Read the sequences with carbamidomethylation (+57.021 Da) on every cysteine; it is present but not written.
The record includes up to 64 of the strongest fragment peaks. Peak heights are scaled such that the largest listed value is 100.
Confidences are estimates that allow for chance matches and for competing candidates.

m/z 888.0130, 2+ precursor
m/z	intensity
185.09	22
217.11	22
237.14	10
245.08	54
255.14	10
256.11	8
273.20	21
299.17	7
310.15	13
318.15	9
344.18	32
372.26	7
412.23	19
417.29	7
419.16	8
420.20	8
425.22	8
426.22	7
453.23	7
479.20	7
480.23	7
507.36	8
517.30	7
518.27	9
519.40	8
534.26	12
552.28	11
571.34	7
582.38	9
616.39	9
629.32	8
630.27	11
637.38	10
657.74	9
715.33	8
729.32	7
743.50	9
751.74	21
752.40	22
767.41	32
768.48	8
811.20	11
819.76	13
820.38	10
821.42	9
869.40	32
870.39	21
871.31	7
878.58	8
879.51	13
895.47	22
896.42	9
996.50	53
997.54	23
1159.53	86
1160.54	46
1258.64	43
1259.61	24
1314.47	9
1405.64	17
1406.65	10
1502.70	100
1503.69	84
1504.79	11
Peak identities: 185.09 = y1 +R(+10), 299.17 = y2 +N, 412.23 = y3 +L, 582.38 = y5 +AV, 767.41 = y7 +GQ, 895.47 = y8 +Q, 996.50 = y9 +T, 1159.53 = y10 +Y, 1258.64 = y11 +V, 630.27 = y11++, 1405.64 = y12 +F, 1502.70 = y13 +P, 820.38 = y14++ +K(+8), 273.20 = b2 +K(+8)K(+8), 517.30 = b4 +PF, 616.39 = b5 +V, 878.58 = y8-NH3, 571.34 = y10-H2O++, 255.14 = b2-H2O, 245.08 = a2, 768.48 = y7 M+1, 896.42 = y8 M+1, 997.54 = y9 M+1, 1160.54 = y10 M+1, 1259.61 = y11 M+1, 1406.65 = y12 M+1, 1503.69 = y13 M+1
Top hit: K(+8)K(+8)PFVYTQGQAVLNR(+10) (confidence 99%)
Mods: a heavy SILAC label on K1, a heavy SILAC label on K2 and a heavy SILAC label on R15
Backbone bonds with an ion: 12 of 14
Observed mass: 1774.011 Da
Stretches of unproven order: G9-Q10, A11-V12

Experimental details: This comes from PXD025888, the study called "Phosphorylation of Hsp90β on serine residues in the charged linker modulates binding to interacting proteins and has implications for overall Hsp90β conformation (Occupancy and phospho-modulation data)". This one is from Homo sapiens. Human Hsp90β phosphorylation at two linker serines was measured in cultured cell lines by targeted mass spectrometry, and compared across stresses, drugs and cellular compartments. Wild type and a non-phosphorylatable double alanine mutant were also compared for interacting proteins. The measurements were made on Orbitrap Fusion. Fragments were measured at unit resolution, so match them within 0.5 m/z.